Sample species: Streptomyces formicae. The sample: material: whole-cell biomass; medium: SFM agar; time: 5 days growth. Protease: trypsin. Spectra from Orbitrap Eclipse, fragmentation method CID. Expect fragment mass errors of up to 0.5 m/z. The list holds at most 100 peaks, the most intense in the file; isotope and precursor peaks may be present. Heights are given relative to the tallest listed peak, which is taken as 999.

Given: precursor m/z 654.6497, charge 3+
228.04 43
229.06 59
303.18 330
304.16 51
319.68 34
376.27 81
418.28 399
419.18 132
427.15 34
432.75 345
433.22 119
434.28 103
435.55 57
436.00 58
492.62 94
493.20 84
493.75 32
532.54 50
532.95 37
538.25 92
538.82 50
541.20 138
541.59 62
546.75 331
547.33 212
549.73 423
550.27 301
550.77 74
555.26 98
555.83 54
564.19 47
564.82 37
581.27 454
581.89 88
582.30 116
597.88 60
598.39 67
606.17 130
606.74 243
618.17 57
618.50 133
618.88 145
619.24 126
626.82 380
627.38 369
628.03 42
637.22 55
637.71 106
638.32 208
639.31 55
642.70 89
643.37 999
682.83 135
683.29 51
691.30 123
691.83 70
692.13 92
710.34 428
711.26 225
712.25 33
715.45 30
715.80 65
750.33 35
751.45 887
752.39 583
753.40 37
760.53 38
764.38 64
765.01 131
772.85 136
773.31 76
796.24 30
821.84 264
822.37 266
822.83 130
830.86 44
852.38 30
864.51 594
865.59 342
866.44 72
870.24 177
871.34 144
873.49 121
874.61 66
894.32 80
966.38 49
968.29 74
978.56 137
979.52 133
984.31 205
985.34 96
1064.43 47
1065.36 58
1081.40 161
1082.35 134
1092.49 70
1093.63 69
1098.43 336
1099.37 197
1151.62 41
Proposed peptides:
  [+304.2071]-EFGLLNNC[+57.0215]EYDQR: 99%
Molecular formula: C78[13C]7H129N21[15N]2O28S | Calculated mass: 1960.9274 Da | Mass error: -0.0 ppm | Bond coverage: 10 of 12 | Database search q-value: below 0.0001
Fragment assignments: 303.18 y2, 418.28 y3, 581.27 y4, 710.34 y5, 870.24 y6, 984.31 y7, 492.62 y7++, 1098.43 y8, 549.73 y8++, 606.74 y9++, 765.01 y12++, 638.32 b3, 751.45 b4, 864.51 b5, 978.56 b6, 546.75 b7++, 626.82 b8++, 772.85 b10++, 852.38 y6-H2O, 966.38 y7-H2O, 1081.40 y8-NH3, 691.30 y11++ or b9++, 419.18 y3 isotope, 639.31 b3 isotope, 711.26 y5 isotope, 865.59 b5 isotope, 985.34 y7 isotope, 1082.35 y8-NH3 isotope, 1099.37 y8 isotope